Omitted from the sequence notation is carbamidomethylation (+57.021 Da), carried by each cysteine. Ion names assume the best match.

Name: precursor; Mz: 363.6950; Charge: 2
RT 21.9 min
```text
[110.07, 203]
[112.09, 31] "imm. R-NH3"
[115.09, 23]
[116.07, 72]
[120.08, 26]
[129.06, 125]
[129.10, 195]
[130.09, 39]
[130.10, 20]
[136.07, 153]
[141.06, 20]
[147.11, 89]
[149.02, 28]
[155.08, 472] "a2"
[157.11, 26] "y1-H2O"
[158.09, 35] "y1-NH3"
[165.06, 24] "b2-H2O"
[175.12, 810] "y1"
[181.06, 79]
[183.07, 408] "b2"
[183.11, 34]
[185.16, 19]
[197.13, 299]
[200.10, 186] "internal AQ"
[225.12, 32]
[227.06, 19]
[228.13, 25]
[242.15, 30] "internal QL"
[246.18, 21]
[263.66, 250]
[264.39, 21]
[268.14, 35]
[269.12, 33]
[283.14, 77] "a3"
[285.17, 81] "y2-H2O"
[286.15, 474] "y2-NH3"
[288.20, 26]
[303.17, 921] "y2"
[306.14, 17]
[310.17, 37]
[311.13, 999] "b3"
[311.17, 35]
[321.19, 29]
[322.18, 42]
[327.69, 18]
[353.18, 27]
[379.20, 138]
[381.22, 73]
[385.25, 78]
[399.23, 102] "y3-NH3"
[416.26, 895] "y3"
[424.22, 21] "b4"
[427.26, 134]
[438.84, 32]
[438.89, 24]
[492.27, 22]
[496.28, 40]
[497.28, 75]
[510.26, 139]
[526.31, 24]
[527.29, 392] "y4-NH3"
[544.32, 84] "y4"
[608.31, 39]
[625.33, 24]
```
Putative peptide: [-17.0265]-QAQLQR
Match probability: 90%
Mods: cyclisation to pyroglutamate on the N-terminus; Chemical formula: C30H51N11O10; Monoisotopic mass: 725.3820 Da; Precursor error: -9.1 ppm; Backbone bonds with an ion: 4 of 5; Precursor neutral mass: 725.375 Da; Stretches of unproven order: Q1-A2

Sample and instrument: Biological source: Homo sapiens. MS/MS fragmentation: HCD.